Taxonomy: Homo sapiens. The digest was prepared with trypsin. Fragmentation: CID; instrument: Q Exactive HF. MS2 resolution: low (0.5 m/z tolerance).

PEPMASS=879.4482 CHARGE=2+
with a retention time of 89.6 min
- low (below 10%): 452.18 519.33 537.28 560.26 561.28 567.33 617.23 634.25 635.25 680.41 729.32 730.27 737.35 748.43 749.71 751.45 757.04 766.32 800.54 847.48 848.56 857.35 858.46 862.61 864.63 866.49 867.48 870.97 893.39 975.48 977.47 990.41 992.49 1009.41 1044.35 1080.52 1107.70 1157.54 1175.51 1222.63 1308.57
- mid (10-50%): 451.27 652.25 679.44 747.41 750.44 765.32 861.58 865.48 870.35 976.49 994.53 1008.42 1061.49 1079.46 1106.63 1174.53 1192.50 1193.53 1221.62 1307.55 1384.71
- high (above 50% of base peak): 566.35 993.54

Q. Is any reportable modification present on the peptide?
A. Affirmative: a TMTpro tag on K13.

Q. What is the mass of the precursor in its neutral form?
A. Mass (neutral) 1756.882 Da, computed as (m/z − 1.00728) × 2.

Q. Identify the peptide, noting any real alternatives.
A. TGSQYDIQDAIDK(+304.21) (very high, 99%)

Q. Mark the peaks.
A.
y(1)	451.27
y(1) M+1	452.18
b(5)-H2O	519.33
b(5)	537.28
y(2)	566.35
y(2) M+1	567.33
b(6)-H2O	634.25
b(6)	652.25
y(3)	679.44
y(3) M+1	680.41
a(7)	737.35
b(7)-H2O	747.41
b(7)-H2O M+1	748.43
y(4)	750.44
y(4) M+1	751.45
y(10) 2+	757.04
b(7)	765.32
b(7) M+1	766.32
y(11) 2+	800.54
y(5)-H2O	847.48
y(5)-H2O M+1	848.56
y(5)	865.48
y(5) M+1	866.49
p-H2O 2+	870.35
b(8)	893.39
y(6)-H2O	975.48
y(6)-NH3	976.49
y(6)-NH3 M+1	977.47
b(9)-H2O	990.41
y(6)	993.54
y(6) M+1	994.53
b(9)	1008.42
b(9) M+1	1009.41
b(10)-H2O	1061.49
b(10)	1079.46
b(10) M+1	1080.52
y(7)	1106.63
y(7) M+1	1107.70
b(11)-H2O	1174.53
b(11)	1192.50
b(11) M+1	1193.53
y(8)	1221.62
y(8) M+1	1222.63
b(12)	1307.55
b(12) M+1	1308.57
y(9)	1384.71

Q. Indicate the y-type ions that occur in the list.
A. y1, y2, y3, y4, y5, y6, y7, y8, y9, y10 and y11.

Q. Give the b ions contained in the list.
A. b5, b6, b7, b8, b9, b10, b11 and b12.

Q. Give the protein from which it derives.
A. Desmoplakin (DSP, P15924), residues 2524 to 2536.